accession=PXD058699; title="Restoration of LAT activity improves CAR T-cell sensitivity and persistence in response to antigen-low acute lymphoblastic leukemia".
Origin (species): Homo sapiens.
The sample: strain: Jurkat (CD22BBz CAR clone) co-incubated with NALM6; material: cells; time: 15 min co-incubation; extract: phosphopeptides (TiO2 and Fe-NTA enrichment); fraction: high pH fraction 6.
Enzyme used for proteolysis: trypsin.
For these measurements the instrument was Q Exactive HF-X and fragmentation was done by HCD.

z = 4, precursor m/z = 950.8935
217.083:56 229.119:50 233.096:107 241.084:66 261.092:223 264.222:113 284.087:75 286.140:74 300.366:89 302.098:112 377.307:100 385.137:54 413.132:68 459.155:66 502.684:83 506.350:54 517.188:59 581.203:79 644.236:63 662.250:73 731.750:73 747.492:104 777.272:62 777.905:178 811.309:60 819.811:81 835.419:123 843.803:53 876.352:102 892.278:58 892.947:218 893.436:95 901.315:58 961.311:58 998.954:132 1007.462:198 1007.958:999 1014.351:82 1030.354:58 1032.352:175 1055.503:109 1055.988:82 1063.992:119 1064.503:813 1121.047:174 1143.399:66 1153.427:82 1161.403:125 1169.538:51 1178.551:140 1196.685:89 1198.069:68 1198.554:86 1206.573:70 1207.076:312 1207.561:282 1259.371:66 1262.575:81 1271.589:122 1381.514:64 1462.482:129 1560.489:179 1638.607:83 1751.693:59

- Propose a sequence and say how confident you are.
  MESEGGADDS(ph)AEEGDLLDDDDNEDR(+6)GDDQLELIK(+4)
Assignment confidence: strong
Also possible: MES(ph)EGGADDSAEEGDLLDDDDNEDR(+6)GDDQLELIK(+4) [very weak]
The site of the modification is ambiguous.

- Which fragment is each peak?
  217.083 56 internal ES
229.119 50 internal DL
233.096 107 a2
241.084 66 ?
261.092 223 b2
264.222 113 y2
284.087 75 ?
286.140 74 internal GDL
300.366 89 ?
302.098 112 internal ADD
377.307 100 y3
385.137 54 ?
413.132 68 ?
459.155 66 b4-H2O
502.684 83 ?
506.350 54 y4
517.188 59 ?
581.203 79 ?
644.236 63 b7-H2O
662.250 73 b7
731.750 73 ?
747.492 104 y6
777.272 62 b8
777.905 178 y13 2+
811.309 60 ?
819.811 81 ?
835.419 123 y14 2+
843.803 53 ?
876.352 102 ?
892.278 58 ?
892.947 218 ?
893.436 95 ?
901.315 58 ?
961.311 58 b10-H3PO4
998.954 132 y17-H2O 2+
1007.462 198 ?
1007.958 999 y17 2+
1014.351 82 ?
1030.354 58 ?
1032.352 175 b11-H3PO4
1055.503 109 y18-H2O 2+
1055.988 82 y18-NH3 2+
1063.992 119 ?
1064.503 813 y18 2+
1121.047 174 y19 2+
1143.399 66 ?
1153.427 82 ?
1161.403 125 b12-H3PO4
1169.538 51 ?
1178.551 140 y20 2+
1196.685 89 y10
1198.069 68 y21-H2O 2+
1198.554 86 y21-NH3 2+
1206.573 70 ?
1207.076 312 y21 2+
1207.561 282 ?
1259.371 66 b12
1262.575 81 y22-H2O 2+
1271.589 122 y22 2+
1381.514 64 ?
1462.482 129 b15-H3PO4
1560.489 179 ?
1638.607 83 ?
1751.693 59 ?

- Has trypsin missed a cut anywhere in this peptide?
  None present.

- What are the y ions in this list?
  y2, y3, y4, y6, y10, y13, y14, y17, y18, y19, y20, y21 and y22.

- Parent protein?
  Heterogeneous nuclear ribonucleoproteins C1/C2 (HNRNPC, P07910), residues 251 to 284.

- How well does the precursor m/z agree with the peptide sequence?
  The m/z calculates to 950.8897, so the error is +4.0 ppm.